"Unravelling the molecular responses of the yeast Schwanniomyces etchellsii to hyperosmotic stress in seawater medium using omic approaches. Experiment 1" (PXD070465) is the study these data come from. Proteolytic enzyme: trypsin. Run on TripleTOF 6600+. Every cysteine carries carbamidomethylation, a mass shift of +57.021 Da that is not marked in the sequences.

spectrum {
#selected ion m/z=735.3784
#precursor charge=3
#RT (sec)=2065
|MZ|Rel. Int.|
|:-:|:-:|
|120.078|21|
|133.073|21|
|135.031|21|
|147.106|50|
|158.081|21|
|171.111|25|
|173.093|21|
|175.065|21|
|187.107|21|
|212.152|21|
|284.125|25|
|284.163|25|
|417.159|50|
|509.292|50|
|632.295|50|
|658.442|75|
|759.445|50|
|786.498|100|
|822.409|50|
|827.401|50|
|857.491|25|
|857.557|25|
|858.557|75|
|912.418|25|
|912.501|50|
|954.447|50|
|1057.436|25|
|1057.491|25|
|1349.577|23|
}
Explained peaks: 417.159 (b_4); 509.292 (y_10++); 658.442 (y_6); 786.498 (y_8); 857.557 (y_9)
Ranking:
1. ETGEAITAEDIGCAGAITALLK 0.60